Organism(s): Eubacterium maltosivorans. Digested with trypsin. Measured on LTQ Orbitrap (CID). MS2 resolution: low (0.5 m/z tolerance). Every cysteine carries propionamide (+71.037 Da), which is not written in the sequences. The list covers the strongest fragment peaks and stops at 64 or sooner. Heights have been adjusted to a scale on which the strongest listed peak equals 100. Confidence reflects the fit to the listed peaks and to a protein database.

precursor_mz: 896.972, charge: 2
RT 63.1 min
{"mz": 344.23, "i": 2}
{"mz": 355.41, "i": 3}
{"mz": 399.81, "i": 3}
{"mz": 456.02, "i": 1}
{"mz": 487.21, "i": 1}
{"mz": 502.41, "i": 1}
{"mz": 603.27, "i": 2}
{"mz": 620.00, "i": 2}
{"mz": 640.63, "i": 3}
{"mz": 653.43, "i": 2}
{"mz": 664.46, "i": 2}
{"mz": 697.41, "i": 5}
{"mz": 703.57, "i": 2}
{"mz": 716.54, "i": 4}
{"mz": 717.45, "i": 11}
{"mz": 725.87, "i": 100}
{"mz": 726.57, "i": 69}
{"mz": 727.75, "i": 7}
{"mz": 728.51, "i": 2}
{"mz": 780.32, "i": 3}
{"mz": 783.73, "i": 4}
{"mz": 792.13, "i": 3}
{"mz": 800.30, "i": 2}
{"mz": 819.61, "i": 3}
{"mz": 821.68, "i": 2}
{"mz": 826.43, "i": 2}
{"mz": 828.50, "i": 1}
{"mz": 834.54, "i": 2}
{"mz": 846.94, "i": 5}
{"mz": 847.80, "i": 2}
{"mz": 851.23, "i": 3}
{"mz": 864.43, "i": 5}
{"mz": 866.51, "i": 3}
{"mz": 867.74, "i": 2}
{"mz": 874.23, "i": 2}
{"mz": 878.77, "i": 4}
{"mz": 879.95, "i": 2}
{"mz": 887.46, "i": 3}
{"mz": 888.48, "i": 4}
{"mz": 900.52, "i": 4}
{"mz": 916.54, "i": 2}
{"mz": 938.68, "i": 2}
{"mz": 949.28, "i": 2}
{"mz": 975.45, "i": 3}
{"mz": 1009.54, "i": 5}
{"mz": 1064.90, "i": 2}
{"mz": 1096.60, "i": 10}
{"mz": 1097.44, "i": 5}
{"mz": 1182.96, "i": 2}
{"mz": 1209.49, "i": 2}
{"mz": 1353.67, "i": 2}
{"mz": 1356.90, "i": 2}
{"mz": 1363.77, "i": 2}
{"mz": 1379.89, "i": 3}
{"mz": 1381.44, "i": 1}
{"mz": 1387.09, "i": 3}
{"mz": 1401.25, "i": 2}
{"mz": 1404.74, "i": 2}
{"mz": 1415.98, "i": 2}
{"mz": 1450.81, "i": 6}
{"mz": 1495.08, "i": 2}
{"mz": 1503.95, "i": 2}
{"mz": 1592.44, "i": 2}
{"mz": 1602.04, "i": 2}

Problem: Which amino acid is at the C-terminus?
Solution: Arginine, R.

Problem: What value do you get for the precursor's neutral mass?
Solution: M = (m/z − 1.00728) × 2 = 1791.929 Da.

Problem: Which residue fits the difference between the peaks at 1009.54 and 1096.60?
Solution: With a residue mass of 87.03, serine (S) matches the gap of 87.06.

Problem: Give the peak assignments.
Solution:
717.45 → y6
1009.54 → y8 +YE
1096.60 → y9 +S
1450.81 → y13
725.87 → y13^2+
697.41 → b8
1404.74 → b14
1097.44 → y9 isotope

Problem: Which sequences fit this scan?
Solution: VGADPGSISYEKSIITR (99%)